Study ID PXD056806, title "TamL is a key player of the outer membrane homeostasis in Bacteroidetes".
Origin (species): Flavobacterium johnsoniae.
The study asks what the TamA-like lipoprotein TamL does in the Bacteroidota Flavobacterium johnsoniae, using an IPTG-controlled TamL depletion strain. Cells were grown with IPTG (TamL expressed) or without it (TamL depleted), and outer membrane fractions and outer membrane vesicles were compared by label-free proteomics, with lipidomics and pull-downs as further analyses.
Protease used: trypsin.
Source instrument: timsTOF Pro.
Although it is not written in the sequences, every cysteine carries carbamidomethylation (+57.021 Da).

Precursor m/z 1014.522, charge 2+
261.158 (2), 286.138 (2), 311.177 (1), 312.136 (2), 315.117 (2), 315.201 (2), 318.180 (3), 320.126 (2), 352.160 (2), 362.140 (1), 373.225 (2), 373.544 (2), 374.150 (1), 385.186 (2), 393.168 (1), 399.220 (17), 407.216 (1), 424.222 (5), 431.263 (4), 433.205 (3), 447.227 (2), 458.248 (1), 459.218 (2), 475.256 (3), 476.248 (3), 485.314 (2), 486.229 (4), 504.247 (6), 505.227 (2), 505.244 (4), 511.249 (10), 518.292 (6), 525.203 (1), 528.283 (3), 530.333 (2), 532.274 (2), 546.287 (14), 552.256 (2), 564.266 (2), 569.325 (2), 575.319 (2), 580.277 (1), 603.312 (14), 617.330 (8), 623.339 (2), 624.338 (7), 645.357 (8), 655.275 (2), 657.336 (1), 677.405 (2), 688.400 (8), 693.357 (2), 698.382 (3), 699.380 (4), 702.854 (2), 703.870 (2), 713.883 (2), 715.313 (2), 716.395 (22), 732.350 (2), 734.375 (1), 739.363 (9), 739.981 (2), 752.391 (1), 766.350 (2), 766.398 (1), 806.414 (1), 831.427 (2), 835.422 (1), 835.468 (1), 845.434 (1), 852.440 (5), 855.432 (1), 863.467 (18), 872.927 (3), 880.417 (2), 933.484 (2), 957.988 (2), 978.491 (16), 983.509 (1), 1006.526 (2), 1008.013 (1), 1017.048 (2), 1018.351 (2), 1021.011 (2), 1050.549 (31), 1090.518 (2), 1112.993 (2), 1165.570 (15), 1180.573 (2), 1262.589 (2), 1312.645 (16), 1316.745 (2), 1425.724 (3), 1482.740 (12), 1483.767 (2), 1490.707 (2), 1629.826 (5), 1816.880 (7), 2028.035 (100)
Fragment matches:
- y3, 424.222
- y4, 511.249
- y5, 624.338
- y6, 739.363
- y7, 852.440
- y9, 1050.549
- y10, 1165.570
- y11, 1312.645
- y12, 1425.724
- y13, 1482.740
- y14, 1629.826
- y15 2+, 872.927
- y17 2+, 957.988
- b4, 399.220
- b5, 546.287
- b6, 603.312
- b7, 716.395
- b8, 863.467
- b9, 978.491
- y7-NH3, 835.422
- y14-H2O 2+, 806.414
- b5-H2O, 528.283
- b7-H2O, 698.382
- a6, 575.319
- a7, 688.400
- a8, 835.468
- precursor, 2028.035
- internal LF, 261.158
- internal VAD, 286.138
- internal FGL, 318.180
- internal DFG, 320.126
- internal VADF, 433.205
Likeliest peptide: LVADFGLFDPTLDLSNYK
Posterior probability: 99%
Molecular formula: C95H142N20O29; Calculated mass: 2027.0252 Da; Matched intensity: 70%; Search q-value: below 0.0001; Precursor neutral mass: 2027.029 Da